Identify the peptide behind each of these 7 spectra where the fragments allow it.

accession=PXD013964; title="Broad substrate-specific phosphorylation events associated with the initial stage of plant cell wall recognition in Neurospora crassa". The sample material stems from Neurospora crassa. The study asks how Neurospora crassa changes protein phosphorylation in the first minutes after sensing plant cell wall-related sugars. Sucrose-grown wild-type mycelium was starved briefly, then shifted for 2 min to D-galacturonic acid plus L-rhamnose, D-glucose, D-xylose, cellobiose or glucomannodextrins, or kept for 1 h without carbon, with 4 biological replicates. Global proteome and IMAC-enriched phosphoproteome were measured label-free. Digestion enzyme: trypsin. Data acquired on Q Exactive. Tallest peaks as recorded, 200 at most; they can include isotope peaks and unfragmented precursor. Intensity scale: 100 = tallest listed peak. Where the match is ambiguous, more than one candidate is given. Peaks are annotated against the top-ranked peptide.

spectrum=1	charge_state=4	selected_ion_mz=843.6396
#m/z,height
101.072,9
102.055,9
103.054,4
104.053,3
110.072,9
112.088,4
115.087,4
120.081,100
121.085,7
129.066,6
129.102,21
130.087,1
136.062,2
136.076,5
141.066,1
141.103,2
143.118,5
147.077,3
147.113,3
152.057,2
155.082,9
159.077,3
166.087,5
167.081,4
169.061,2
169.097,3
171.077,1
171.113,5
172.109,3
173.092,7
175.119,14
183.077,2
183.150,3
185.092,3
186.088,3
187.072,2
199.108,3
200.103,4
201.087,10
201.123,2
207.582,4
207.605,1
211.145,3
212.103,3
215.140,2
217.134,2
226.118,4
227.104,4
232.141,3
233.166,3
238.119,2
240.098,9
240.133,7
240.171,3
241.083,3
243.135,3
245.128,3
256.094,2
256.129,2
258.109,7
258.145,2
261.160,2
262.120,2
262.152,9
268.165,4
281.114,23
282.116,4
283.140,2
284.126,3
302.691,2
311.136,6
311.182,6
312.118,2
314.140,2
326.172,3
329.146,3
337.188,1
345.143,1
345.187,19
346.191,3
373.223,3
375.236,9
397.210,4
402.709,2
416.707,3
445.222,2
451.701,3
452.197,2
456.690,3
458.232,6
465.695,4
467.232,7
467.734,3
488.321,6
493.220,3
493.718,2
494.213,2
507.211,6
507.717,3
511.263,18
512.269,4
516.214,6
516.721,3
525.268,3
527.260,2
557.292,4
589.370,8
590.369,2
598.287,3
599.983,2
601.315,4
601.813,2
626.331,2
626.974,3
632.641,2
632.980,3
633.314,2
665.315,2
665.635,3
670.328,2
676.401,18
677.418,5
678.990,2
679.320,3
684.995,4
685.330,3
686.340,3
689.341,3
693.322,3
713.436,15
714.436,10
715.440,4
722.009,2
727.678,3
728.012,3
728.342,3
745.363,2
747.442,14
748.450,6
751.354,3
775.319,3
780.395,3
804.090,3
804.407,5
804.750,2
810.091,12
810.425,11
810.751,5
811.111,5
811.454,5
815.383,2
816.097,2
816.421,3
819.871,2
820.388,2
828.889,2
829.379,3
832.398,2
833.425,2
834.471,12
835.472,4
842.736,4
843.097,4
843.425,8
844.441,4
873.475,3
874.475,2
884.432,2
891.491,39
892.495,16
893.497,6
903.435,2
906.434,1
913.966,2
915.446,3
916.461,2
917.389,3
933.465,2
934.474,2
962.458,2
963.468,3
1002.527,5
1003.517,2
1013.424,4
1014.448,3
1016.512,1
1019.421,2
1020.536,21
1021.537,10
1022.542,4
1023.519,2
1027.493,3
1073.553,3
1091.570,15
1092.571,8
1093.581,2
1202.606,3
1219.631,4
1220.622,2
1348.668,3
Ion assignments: 101.072 imm(Q) | 102.055 imm(E) | 110.072 imm(H) | 112.088 imm(R-NH3) | 120.081 imm(F) | 121.085 imm(F) isotope | 141.066 internal SA-H2O | 143.118 internal GI-CO | 155.082 internal PG | 159.077 internal SA | 167.081 internal PS-H2O | 169.061 internal EG-H2O | 171.077 b2-H2O | 171.113 internal GI | 172.109 internal QA-CO | 173.092 internal AE-CO | 175.119 y1 | 183.077 internal AE-H2O | 185.092 internal PS | 187.072 internal EG | 199.108 internal TP | 200.103 internal QA | 201.087 internal AE | 201.123 internal LS | 215.140 internal TL | 240.098 internal EQ-H2O | 243.135 internal IE | 245.128 y2-NH3 | 258.109 internal EQ | 262.152 y2 | 268.165 internal PGI | 311.136 internal EQA-H2O | 329.146 internal EQA | 345.143 internal AEGS | 345.187 b3 | 346.191 b3 isotope | 373.223 internal PFK | 375.236 y3 | 397.210 internal PGIE | 416.707 b8-H3PO4^2 | 456.690 b8-H2O^2 | 465.695 b8^2 | 467.232 b9-H3PO4^2 | 467.734 b9-H3PO4^2 isotope | 488.321 y4 | 507.211 b9-H2O^2 | 507.717 b9-H2O^2 isotope | 511.263 b5-H3PO4 | 512.269 b5-H3PO4 isotope | 516.214 b9^2 | 525.268 internal PGIEQ | 589.370 y5 | 590.369 y5 isotope | 601.315 y12-H2O^2 | 601.813 y12-H2O^2 isotope | 676.401 y6 | 693.322 b12-H2O^2 | 747.442 y7 | 748.450 y7 isotope | 775.319 b7-H2O | 828.889 b15-H3PO4^2 | 834.471 y8 | 835.472 y8 isotope | 873.475 y9-H2O | 874.475 y9-H2O isotope | 891.491 y9 | 892.495 y9 isotope | 893.497 y9 2nd isotope | 917.389 b16-H2O^2 | 933.465 b9-H3PO4 | 934.474 b9-H3PO4 isotope | 962.458 b18-H3PO4^2 | 1002.527 y10-H2O | 1003.517 y10-NH3 | 1013.424 b9-H2O | 1020.536 y10 | 1021.537 y10 isotope | 1022.542 y10 2nd isotope | 1073.553 y11-H2O | 1091.570 y11 | 1092.571 y11 isotope | 1093.581 y11 2nd isotope | 1202.606 y12-NH3 | 1219.631 y12 | 1348.668 y13
Matches:
1. TSRPS(ph)PSHTPFKS(ph)PSPGIEQAEGSASTLLSR isolated at M+2 | weak
2. TSRPS(ph)PSHTPFKSPS(ph)PGIEQAEGSASTLLSR isolated at M+2 | very weak
3. TSRPS(ph)PSHT(ph)PFKSPSPGIEQAEGSASTLLSR isolated at M+2 | very weak

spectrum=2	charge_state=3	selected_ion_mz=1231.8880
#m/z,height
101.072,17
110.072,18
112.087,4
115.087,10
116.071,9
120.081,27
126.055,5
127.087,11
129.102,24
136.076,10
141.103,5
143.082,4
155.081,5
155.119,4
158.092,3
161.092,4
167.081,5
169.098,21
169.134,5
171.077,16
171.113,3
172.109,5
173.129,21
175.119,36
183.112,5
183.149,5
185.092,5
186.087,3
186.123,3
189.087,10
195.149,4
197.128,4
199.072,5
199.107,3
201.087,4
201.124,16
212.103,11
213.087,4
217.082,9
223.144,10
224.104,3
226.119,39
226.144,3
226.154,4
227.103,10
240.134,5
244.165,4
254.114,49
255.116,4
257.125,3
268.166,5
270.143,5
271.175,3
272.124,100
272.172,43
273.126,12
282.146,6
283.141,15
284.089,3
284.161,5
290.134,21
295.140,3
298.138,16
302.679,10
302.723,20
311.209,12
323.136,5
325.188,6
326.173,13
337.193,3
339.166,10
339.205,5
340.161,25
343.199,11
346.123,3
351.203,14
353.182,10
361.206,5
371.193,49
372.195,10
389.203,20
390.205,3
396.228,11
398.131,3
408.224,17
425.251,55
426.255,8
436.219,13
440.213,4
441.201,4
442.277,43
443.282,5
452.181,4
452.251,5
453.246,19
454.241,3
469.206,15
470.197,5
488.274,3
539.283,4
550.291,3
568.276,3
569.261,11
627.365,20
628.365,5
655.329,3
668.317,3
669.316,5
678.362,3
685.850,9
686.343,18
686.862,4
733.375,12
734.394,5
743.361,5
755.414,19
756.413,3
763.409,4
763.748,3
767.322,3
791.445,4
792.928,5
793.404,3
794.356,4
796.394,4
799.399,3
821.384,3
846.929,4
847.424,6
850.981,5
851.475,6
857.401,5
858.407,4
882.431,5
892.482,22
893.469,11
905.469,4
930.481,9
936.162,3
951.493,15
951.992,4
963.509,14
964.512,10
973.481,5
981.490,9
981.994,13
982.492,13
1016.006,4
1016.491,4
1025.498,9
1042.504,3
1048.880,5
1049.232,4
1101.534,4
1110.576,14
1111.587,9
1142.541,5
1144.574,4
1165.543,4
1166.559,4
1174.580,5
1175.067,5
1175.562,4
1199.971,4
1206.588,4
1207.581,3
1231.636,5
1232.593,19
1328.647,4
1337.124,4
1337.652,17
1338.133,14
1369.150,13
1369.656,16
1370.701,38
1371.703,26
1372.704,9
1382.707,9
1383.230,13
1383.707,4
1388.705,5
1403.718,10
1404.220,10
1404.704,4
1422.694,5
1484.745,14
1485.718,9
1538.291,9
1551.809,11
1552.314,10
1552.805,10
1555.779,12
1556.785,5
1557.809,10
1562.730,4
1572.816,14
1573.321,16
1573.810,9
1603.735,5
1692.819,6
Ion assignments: 101.072 imm(Q) | 110.072 imm(H) | 112.087 imm(R-NH3) | 120.081 imm(F) | 127.087 internal PG-CO | 136.076 imm(Y) | 155.081 internal PG | 158.092 y1-NH3 | 161.092 a2 | 167.081 internal SP-H2O | 171.077 b2-H2O | 171.113 internal GL | 173.129 internal TV-CO | 175.119 y1 | 183.112 internal TV-H2O | 185.092 internal SP | 186.087 internal AN | 189.087 b2 | 199.072 internal ES-H2O | 199.107 internal PT | 201.124 internal TV | 212.103 internal NP | 217.082 internal ES | 226.119 internal QP | 268.166 internal PGL | 270.143 internal PTA | 271.175 y2-NH3 | 272.124 b3-H2O | 273.126 b3-H2O isotope | 283.141 internal ANP | 290.134 b3 | 325.188 internal NPL | 326.173 internal PLD | 340.161 internal GQPG | 361.206 a4 | 371.193 b4-H2O | 372.195 b4-H2O isotope | 389.203 b4 | 390.205 b4 isotope | 425.251 y4-NH3 | 426.255 y4-NH3 isotope | 440.213 internal NPLD | 442.277 y4 | 443.282 y4 isotope | 488.274 b5 | 627.365 y6 | 628.365 y6 isotope | 685.850 y12^2 | 686.343 b7-H3PO4 | 743.361 b8-H3PO4 | 755.414 y7 | 756.413 y7 isotope | 846.929 y15^2 | 847.424 y15^2 isotope | 857.401 b9-H3PO4 | 858.407 b9-H3PO4 isotope | 882.431 y16^2 | 892.482 y8 | 963.509 y9 | 964.512 y9 isotope | 981.490 y18^2 | 981.994 y18^2 isotope | 982.492 y18^2 2nd isotope | 1016.006 y19-H2O^2 | 1016.491 y19-NH3^2 | 1110.576 y10 | 1111.587 y10 isotope | 1369.150 y25^2 | 1369.656 y25^2 isotope | 1370.701 y12 | 1371.703 y12 isotope | 1372.704 y12 2nd isotope | 1484.745 y13 | 1555.779 y14 | 1556.785 y14 isotope | 1692.819 y15
Matches:
1. STTVVS(ph)EGNPLDESM(ox)SPTAHANPYFAHQGQPGLR isolated at M+2 | weak
2. STTVVSEGNPLDESM(ox)S(ph)PTAHANPYFAHQGQPGLR isolated at M+2 | very weak
3. STTVVS(ph)EGN(deam)PLDESM(ox)SPTAHANPYFAHQGQPGLR isolated at M+1 | very weak
4. STTVVSEGNPLDES(ph)M(ox)SPTAHANPYFAHQGQPGLR isolated at M+2 | very weak

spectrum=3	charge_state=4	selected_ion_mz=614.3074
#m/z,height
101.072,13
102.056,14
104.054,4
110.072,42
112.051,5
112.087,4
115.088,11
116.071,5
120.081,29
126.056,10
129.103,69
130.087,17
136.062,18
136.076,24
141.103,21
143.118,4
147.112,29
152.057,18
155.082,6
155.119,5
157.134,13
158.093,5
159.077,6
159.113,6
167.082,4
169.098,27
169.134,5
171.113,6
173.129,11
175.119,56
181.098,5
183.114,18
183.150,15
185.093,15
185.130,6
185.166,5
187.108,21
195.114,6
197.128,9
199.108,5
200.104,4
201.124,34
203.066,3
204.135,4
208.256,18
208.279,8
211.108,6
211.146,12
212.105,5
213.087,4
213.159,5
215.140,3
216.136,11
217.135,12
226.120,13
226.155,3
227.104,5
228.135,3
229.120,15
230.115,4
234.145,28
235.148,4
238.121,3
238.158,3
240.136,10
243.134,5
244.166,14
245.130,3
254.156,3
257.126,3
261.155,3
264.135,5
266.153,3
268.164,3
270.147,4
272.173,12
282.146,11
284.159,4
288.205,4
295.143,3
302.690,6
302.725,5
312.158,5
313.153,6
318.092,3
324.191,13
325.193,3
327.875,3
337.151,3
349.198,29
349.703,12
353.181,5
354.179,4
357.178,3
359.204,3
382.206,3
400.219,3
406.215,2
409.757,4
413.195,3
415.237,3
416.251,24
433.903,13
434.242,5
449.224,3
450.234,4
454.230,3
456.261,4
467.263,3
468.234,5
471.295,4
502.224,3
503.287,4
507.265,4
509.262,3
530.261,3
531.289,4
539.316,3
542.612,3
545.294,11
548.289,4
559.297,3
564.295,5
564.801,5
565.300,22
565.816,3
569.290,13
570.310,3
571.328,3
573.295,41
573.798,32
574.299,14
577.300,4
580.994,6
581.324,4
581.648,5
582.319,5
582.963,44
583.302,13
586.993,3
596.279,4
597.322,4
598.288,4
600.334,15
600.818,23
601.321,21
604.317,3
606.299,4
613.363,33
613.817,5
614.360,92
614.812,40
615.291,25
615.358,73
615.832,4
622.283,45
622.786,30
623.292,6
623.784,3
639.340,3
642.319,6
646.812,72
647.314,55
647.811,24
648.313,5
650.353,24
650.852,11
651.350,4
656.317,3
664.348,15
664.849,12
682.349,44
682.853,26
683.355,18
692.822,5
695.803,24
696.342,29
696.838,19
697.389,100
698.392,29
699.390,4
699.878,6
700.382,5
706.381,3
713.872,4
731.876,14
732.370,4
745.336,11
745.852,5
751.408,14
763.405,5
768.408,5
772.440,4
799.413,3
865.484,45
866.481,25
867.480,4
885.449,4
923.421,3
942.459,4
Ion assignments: 101.072 a2 | 102.056 imm(E) | 104.054 imm(M) | 112.087 imm(R-NH3) | 116.071 y2-NH3^2 | 129.103 y1-H2O | 130.087 y1-NH3 | 147.112 y1 | 226.120 internal PAG | 264.135 internal PPS-H2O | 268.164 internal VPA | 270.147 internal PAT | 282.146 internal PPS | 349.198 y7^2 | 349.703 y7^2 isotope | 353.181 internal APPS | 357.178 internal SPAT | 416.251 y4 | 450.234 internal PAPPS | 454.230 internal PSPAT | 503.287 y5 | 509.262 b10-H3PO4^2 | 573.295 b12-H3PO4^2 | 573.798 b12-H3PO4^2 isotope | 574.299 b12-H3PO4^2 2nd isotope | 582.319 y6-H2O | 597.322 y12-NH3^2 | 600.334 y6 | 622.283 b12^2 | 622.786 b12^2 isotope | 623.292 b12^2 2nd isotope | 639.340 b6-H2O | 646.812 b13-H3PO4^2 | 647.314 b13-H3PO4^2 isotope | 647.811 b13-H3PO4^2 2nd isotope | 648.313 b13-H3PO4^2 3rd isotope | 695.803 b13^2 | 696.342 b14-H3PO4^2 | 696.838 b14-H3PO4^2 isotope | 697.389 y7 | 698.392 y7 isotope | 699.390 y7 2nd isotope | 745.336 b14^2 | 751.408 y8-NH3 | 865.484 y9 | 866.481 y9 isotope | 867.480 y9 2nd isotope
Matches:
1. AGSRERPS(ph)PPAGM(ox)VVPAPPSPATK isolated at M+1 | moderate
2. AGS(ph)RERPSPPAGM(ox)VVPAPPSPATK isolated at M+1 | very weak

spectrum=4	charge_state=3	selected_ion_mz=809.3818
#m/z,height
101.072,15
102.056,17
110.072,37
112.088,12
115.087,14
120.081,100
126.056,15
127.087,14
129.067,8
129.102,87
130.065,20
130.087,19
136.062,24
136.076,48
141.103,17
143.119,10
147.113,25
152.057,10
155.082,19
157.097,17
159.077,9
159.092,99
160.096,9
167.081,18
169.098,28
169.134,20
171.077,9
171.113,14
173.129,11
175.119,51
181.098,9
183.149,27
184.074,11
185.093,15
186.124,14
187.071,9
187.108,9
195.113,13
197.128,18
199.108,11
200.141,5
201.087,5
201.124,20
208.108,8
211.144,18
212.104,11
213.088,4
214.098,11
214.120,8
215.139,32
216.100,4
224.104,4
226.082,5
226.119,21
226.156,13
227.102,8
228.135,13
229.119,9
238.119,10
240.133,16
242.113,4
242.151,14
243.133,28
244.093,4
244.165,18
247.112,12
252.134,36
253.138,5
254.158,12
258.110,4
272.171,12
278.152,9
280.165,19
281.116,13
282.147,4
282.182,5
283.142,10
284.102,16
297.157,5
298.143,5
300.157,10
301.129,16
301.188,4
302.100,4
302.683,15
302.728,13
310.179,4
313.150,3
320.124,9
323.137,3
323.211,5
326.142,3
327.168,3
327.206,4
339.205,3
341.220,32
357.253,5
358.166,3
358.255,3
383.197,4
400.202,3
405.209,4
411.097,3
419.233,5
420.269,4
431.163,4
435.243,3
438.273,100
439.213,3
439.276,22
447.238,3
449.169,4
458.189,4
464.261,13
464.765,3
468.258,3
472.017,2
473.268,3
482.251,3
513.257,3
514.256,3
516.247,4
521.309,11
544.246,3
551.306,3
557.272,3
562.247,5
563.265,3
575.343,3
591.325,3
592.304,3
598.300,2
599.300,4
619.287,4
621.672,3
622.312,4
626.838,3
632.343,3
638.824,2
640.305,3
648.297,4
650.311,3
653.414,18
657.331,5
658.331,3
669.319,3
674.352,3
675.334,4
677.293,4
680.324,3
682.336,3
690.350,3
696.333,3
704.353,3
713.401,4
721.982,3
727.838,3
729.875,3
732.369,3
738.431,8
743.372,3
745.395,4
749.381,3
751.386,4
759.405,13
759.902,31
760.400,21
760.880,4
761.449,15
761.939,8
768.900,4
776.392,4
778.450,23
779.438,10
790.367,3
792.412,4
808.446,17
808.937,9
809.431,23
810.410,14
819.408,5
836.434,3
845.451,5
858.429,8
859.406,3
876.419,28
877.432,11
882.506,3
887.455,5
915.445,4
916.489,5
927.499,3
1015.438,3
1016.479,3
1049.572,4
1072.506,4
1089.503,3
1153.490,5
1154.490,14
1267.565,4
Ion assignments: 102.056 imm(E) | 120.081 imm(F) | 129.102 y1-H2O | 130.087 y1-NH3 | 147.113 y1 | 159.092 imm(W) | 160.096 imm(W) isotope | 171.113 y3^2 | 215.139 a2 | 226.156 y2-H2O | 243.133 b2 | 244.165 y2 | 282.147 b3-H2O | 300.157 b3 | 320.124 internal GFD | 323.211 y3-H2O | 341.220 y3 | 438.273 y4 | 439.276 y4 isotope | 449.169 internal EGFD | 521.309 y5-H3PO4 | 544.246 b5-H2O | 562.247 b5 | 619.287 y5 | 657.331 b6-H2O | 658.331 b6-H2O isotope | 675.334 b6 | 732.369 y6 | 776.392 precursor-H3PO4^3 | 778.450 y8-H3PO4 | 790.367 b7 | 819.408 y7 | 858.429 y8-H2O | 859.406 y8-NH3 | 876.419 y8 | 1072.506 y10-NH3
Matches:
1. LEGFDIDSSSVWNVGSIT(ph)PPPK isolated at M+1 | moderate
2. LEGFDIDSSSVWNVGS(ph)ITPPPK isolated at M+1 | very weak

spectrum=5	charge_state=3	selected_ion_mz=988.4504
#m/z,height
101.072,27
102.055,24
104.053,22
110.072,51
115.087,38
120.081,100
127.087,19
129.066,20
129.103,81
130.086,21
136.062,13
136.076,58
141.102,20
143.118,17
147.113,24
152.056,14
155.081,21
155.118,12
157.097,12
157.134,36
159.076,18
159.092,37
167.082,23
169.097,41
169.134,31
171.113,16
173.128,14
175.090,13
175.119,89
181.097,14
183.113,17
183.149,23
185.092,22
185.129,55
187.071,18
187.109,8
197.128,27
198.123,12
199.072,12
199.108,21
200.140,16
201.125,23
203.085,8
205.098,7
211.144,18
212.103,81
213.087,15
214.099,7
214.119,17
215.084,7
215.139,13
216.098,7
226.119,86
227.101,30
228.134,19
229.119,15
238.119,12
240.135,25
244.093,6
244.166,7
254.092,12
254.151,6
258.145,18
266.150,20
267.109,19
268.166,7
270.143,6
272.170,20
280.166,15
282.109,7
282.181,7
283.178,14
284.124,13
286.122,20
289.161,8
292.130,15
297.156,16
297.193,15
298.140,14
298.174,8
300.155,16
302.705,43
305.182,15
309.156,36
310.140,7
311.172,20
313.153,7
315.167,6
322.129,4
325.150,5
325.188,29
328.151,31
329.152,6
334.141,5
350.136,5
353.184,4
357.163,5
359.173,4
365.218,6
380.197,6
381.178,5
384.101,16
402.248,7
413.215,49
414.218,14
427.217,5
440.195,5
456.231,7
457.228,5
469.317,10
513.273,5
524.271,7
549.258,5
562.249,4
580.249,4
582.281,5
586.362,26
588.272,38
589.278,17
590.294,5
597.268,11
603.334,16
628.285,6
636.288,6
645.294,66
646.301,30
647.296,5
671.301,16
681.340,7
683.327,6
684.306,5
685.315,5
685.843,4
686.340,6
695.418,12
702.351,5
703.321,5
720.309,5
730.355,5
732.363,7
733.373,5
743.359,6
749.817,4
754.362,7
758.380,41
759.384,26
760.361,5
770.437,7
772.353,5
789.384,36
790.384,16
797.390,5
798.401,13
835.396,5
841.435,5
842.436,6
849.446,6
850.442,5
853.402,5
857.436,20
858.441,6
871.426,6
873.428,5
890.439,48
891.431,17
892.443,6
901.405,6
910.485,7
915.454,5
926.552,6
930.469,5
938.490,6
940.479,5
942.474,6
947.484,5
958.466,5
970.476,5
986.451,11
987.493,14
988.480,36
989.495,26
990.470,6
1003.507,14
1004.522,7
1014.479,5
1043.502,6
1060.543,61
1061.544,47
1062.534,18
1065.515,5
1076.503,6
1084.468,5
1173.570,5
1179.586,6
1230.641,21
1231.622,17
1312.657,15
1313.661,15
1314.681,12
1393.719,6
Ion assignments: 102.055 imm(E) | 120.081 imm(F) | 136.076 imm(Y) | 159.092 imm(W) | 175.119 y1 | 228.134 internal GIG | 266.150 y4^2 | 289.161 y2 | 292.130 internal AYG | 300.155 internal GEL | 334.141 internal FGE | 350.136 internal DAY | 402.248 y3 | 513.273 y4-H2O | 671.301 b6-H3PO4 | 732.363 y6 | 733.373 y6 isotope | 749.817 b13^2 | 772.353 y7-NH3 | 789.384 y7 | 790.384 y7 isotope | 890.439 y8 | 986.451 b9-H3PO4 | 1003.507 y9 | 1043.502 y10-NH3 | 1060.543 y10 | 1061.544 y10 isotope | 1230.641 y12 | 1393.719 y13
Matches:
1. WGDSRS(ph)PAFGELDAYGIGLTGSNELNR isolated at M+1 | moderate
2. WGDS(ph)RSPAFGELDAYGIGLTGSNELNR isolated at M+1 | very weak

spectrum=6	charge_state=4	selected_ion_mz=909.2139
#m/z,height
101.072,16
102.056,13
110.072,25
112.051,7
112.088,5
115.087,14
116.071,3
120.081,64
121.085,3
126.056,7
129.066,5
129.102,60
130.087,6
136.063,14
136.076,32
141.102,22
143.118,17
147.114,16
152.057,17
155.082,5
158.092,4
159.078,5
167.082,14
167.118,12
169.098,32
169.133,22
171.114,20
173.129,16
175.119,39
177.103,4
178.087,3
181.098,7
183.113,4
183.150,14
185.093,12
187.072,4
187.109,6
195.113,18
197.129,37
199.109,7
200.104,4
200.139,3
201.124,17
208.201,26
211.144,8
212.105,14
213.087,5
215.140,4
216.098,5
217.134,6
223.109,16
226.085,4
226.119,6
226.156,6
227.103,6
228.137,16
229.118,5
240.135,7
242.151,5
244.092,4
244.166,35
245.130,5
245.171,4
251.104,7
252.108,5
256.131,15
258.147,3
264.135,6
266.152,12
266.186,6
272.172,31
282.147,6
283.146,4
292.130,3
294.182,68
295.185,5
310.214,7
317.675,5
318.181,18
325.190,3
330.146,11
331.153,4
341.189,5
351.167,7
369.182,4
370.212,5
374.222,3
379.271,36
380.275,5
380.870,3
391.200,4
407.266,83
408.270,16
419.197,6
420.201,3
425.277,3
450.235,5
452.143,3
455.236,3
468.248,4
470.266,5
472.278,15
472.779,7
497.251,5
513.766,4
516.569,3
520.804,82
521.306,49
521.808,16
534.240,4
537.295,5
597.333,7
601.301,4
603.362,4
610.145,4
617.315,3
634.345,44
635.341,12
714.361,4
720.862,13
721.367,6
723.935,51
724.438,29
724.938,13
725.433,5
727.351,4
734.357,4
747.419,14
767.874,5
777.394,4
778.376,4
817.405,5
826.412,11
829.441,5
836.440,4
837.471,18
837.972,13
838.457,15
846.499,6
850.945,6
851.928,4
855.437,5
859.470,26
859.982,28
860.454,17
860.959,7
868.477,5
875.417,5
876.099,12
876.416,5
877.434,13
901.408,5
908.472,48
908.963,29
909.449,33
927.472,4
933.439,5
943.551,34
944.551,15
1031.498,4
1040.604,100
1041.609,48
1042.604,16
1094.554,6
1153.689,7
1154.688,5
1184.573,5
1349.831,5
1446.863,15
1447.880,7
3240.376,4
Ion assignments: 101.072 imm(Q) | 110.072 imm(H) | 112.088 imm(R-NH3) | 136.076 imm(Y) | 158.092 y1-NH3 | 175.119 y1 | 223.109 a2 | 251.104 b2 | 256.131 internal SPA | 266.152 internal PAP | 272.172 y2 | 294.182 internal VPP | 295.185 internal VPP isotope | 310.214 internal PVL | 317.675 y5^2 | 330.146 b3-H2O | 374.222 y6^2 | 391.200 a4 | 407.266 internal PPVL | 408.270 internal PPVL isotope | 419.197 b4 | 420.201 b4 isotope | 455.236 b9-H2O^2 | 472.278 y8^2 | 472.779 y8^2 isotope | 520.804 y9^2 | 521.306 y9^2 isotope | 521.808 y9^2 2nd isotope | 537.295 y4 | 617.315 y5-NH3 | 634.345 y5 | 723.935 y13^2 | 724.438 y13^2 isotope | 724.938 y13^2 2nd isotope | 725.433 y13^2 3rd isotope | 747.419 y6 | 836.440 y23^3 | 846.499 y7 | 927.472 b9 | 943.551 y8 | 944.551 y8 isotope | 1040.604 y9 | 1041.609 y9 isotope | 1042.604 y9 2nd isotope | 1153.689 y10 | 1154.688 y10 isotope | 1446.863 y13
Matches:
1. YSPAPPASRPTSSGYT(ph)PTTSVPPVLPPVLPHQPR isolated at M+2 | very weak
2. YSPAPPASRPTS(ph)SGYTPTTSVPPVLPPVLPHQPR isolated at M+2 | very weak
3. YSPAPPAS(ph)RPTSSGYTPTTSVPPVLPPVLPHQPR isolated at M+2 | very weak
4. YSPAPPASRPTSS(ph)GYTPTTSVPPVLPPVLPHQPR isolated at M+2 | very weak

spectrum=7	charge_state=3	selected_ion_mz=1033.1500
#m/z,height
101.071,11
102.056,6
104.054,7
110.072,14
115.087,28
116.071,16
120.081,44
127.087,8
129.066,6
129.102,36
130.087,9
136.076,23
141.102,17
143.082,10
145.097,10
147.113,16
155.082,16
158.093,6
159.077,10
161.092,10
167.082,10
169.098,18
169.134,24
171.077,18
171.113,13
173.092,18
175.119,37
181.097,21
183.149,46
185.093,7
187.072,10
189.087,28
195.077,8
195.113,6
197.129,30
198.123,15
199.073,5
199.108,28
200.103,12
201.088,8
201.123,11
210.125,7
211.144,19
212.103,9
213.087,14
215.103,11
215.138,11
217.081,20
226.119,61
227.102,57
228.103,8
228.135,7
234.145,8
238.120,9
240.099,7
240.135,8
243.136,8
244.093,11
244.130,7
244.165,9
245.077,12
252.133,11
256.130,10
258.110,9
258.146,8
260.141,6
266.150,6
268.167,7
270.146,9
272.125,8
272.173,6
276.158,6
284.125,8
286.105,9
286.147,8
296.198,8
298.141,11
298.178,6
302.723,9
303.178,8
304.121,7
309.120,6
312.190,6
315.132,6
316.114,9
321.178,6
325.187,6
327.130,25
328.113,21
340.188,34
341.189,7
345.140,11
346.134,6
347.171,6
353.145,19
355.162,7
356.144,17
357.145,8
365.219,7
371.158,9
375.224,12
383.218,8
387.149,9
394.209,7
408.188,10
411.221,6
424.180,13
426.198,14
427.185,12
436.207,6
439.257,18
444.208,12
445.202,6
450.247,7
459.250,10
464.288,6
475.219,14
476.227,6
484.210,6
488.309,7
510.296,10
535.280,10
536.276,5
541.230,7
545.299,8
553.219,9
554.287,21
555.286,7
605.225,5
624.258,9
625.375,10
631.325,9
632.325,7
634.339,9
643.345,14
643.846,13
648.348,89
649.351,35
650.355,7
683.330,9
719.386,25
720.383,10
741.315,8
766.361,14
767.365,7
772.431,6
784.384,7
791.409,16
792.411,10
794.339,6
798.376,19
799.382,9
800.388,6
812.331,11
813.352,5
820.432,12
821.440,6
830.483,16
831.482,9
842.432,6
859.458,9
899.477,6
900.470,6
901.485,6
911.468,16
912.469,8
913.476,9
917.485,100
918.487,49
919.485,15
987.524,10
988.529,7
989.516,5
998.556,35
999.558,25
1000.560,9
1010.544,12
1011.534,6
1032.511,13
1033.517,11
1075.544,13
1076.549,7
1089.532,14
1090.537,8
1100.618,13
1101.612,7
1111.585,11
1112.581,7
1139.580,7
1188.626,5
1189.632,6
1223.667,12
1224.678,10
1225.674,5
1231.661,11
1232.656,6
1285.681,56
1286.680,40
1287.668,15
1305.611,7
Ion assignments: 101.071 imm(Q) | 102.056 imm(E) | 104.054 imm(M) | 120.081 imm(F) | 158.093 y1-NH3 | 175.119 y1 | 189.087 a2 | 199.073 b2-H2O | 217.081 b2 | 252.133 internal PTA-H2O | 270.146 internal PTA | 286.105 b3-H2O | 286.147 y2-NH3 | 303.178 y2 | 371.158 internal GDPT | 450.247 y3 | 459.250 y8^2 | 536.276 y10-H2O^2 | 631.325 y5-NH3 | 632.325 y5-NH3 isotope | 648.348 y5 | 649.351 y5 isotope | 650.355 y5 2nd isotope | 719.386 y6 | 720.383 y6 isotope | 791.409 b7 | 792.411 b7 isotope | 820.432 y7 | 821.440 y7 isotope | 899.477 y8-H2O | 917.485 y8 | 918.487 y8 isotope | 919.485 y8 2nd isotope | 987.524 b9 | 988.529 b9 isotope | 1089.532 y10 | 1090.537 y10 isotope | 1100.618 b10 | 1101.612 b10 isotope | 1231.661 b11 | 1232.656 b11 isotope
Matches:
1. TDSAFLRPVLMSSASFS(ph)EGDPTAPTFQR isolated at M+2 | very weak
2. TDSAFLRPVLMSSAS(ph)FSEGDPTAPTFQR isolated at M+2 | very weak
3. TDSAFLRPVLMS(ph)SASFSEGDPTAPTFQR isolated at M+2 | very weak
4. TDSAFLRPVLMSS(ph)ASFSEGDPTAPTFQR isolated at M+2 | very weak